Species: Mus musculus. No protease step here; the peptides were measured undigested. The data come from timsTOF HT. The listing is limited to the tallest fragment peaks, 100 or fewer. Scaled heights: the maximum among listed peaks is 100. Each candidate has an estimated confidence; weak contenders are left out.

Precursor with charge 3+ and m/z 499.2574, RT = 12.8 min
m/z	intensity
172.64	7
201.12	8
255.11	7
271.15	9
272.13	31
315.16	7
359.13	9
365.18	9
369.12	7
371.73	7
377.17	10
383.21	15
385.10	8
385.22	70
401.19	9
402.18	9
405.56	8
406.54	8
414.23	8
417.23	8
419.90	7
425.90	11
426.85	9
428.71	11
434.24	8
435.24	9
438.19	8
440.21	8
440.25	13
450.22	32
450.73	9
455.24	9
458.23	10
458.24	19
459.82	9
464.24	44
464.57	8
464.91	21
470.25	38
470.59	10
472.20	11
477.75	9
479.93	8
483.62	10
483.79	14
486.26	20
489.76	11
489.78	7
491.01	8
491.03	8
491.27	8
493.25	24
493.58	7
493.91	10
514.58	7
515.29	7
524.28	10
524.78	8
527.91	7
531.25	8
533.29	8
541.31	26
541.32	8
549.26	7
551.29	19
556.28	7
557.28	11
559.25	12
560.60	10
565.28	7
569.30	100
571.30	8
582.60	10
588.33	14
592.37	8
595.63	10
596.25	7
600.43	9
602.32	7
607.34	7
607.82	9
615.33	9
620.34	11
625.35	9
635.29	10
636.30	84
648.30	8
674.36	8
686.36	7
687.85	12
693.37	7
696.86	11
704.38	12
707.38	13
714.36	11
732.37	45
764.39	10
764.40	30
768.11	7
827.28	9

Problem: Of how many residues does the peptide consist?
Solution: It contains 12 residues.

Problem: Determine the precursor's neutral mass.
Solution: 1494.750 Da, i.e. (m/z − 1.00728) × 3.

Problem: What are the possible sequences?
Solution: RDIPSYKWKTDS
Reliability: firm

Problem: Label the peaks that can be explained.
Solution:
255.11	b2-NH3
385.22	b3
450.22	y4
493.25	precursor-H2O^3+
493.58	precursor-NH3^3+
493.91	precursor-NH3^3+ M+1
541.31	a5
551.29	b5-H2O
556.28	y9^2+
565.28	int. SYKW
569.30	b5
636.30	y5
714.36	b6-H2O
732.37	b6
764.39	y6

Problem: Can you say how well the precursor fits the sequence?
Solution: The computed m/z is 499.2562; the error is therefore +2.5 ppm.

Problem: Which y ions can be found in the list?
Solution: y4, y5, y6 and y9.

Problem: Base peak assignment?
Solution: m/z 569.30 is b5: the first 5 residues (RDIPS), charge 1+.